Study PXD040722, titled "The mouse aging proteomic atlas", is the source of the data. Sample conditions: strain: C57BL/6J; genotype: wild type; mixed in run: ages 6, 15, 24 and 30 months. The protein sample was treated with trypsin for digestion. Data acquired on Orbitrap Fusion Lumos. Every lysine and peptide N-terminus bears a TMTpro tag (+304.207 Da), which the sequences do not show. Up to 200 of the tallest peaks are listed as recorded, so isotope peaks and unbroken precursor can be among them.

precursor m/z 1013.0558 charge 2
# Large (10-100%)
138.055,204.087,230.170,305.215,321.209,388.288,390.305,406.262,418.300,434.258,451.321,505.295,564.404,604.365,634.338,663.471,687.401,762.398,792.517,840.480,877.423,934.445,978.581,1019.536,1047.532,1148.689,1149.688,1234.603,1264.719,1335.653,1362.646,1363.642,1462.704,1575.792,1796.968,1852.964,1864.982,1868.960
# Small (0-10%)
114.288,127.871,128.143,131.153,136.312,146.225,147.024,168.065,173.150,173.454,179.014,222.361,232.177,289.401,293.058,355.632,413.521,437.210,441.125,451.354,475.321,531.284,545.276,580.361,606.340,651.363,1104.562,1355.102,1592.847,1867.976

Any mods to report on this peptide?
No, there is none to report.

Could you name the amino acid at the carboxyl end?
K (lysine).

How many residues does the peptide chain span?
The peptide is 13 residues long.

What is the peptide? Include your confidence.
EAEQDGIGEEVLK (almost certain, 99%)

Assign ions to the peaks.
128.14 = reporter | 305.22 = whole tag | 406.26 = a1 | 434.26 = b1 | 451.32 = y1 | 505.30 = b2 | 564.40 = y2 | 606.34 = a3 | 634.34 = b3 | 663.47 = y3 | 762.40 = b4 | 792.52 = y4 | 877.42 = b5 | 934.45 = b6 | 978.58 = y6 | 1019.54 = a7 | 1047.53 = b7 | 1104.56 = b8 | 1148.69 = y8 | 1362.65 = b10